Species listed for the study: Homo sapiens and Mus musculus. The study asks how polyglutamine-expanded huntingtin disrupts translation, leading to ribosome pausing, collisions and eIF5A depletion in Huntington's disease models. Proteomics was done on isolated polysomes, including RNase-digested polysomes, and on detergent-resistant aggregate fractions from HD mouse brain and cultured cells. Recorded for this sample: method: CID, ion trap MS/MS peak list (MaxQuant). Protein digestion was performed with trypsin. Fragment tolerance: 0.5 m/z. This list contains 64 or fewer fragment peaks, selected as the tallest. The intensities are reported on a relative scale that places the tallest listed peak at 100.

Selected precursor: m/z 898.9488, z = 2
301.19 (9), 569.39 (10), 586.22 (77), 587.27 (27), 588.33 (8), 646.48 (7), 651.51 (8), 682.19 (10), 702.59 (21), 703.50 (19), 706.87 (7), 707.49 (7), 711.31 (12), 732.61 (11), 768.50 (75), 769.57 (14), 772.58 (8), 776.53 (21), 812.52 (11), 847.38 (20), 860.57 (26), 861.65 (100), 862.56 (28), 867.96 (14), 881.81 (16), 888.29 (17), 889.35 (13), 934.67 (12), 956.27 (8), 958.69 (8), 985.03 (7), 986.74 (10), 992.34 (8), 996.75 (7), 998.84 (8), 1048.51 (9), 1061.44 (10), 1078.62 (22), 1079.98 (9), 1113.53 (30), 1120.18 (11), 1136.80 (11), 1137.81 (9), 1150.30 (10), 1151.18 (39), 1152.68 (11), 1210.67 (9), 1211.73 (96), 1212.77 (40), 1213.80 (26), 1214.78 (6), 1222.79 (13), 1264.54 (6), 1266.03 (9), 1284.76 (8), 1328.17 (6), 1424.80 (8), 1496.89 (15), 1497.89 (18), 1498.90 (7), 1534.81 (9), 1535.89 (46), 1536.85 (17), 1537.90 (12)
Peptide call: [Carbamidomethyl]-GADPGMPEPTVLSLLWG
Estimated probability: 40%
Next best: something unlisted [60%]
Peak annotations:
mz,ion
301.19,b3
586.22,b6
587.27,b6 isotope
812.52,b8
992.34,b10-H2O
1211.73,y11
1212.77,y11 isotope
1222.79,b12
1496.89,y14
1497.89,y14 isotope
1535.89,b15
1536.85,b15 isotope